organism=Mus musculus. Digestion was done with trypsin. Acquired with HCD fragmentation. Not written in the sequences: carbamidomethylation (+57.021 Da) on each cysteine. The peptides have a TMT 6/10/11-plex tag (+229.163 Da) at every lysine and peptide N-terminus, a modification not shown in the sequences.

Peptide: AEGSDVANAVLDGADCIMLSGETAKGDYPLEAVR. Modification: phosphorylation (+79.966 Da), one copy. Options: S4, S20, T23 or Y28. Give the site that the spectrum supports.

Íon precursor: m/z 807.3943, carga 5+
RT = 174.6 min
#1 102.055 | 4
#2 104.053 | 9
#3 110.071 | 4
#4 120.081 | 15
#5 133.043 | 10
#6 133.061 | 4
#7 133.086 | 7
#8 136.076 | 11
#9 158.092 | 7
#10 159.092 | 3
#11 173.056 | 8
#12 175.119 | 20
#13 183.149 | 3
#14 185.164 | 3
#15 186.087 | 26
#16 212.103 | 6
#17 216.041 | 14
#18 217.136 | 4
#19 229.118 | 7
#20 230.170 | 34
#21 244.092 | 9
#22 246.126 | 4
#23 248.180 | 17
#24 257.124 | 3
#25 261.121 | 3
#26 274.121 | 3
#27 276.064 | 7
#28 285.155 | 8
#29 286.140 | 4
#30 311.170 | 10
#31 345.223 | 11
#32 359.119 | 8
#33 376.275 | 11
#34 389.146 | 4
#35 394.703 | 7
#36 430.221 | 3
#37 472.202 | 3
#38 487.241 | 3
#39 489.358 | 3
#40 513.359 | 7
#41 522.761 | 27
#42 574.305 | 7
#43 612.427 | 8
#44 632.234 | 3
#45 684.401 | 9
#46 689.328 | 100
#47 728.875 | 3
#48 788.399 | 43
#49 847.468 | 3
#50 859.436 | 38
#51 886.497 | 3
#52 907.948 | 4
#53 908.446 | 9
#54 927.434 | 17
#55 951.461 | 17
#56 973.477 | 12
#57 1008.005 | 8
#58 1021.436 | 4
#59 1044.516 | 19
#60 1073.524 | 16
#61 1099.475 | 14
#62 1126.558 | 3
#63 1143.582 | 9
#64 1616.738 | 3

The site turns out to be Y28: AEGSDVANAVLDGADCIMLSGETAKGDY(+79.97)PLEAVR. On the basis of y(10)++ at 728.875, y(7) at 927.434 and y(9) at 1099.475, the site that fits is Y28, not T23. y(14)++ at 907.948, y(7) at 927.434 and y(9) at 1099.475: consistent with Y28, not with S20. The evidence from b(5) at 689.328, b(6) at 788.399 and b(9) at 1044.516 fits Y28 and not S4.

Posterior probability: 0.99
Peak assignments: 102.055 = immonium E | 104.053 = immonium M | 133.043 = immonium C(cam) | 136.076 = immonium Y | 158.092 = y(1)-NH3 | 173.056 = DG internal | 175.119 = y(1) | 186.087 = AN internal | 216.041 = immonium Y(ph) | 229.118 = LD internal | 230.170 = whole tag | 244.092 = DGA internal | 246.126 = CI-CO internal | 257.124 = ANA internal | 274.121 = CI internal | 276.064 = DC internal | 285.155 = VAN internal | 286.140 = DVA internal | 345.223 = y(3) | 359.119 = DGAD internal | 389.146 = DCI internal | 574.305 = b(4) | 684.401 = y(6) | 689.328 = b(5) | 728.875 = y(10)++ | 788.399 = b(6) | 859.436 = b(7) | 907.948 = y(14)++ | 908.446 = y(14)++ isotope | 927.434 = y(7) | 951.461 = y(15)++ | 973.477 = b(8) | 1008.005 = y(16)++ | 1044.516 = b(9) | 1073.524 = y(17)++ | 1099.475 = y(9) | 1126.558 = b(10)-NH3 | 1143.582 = b(10)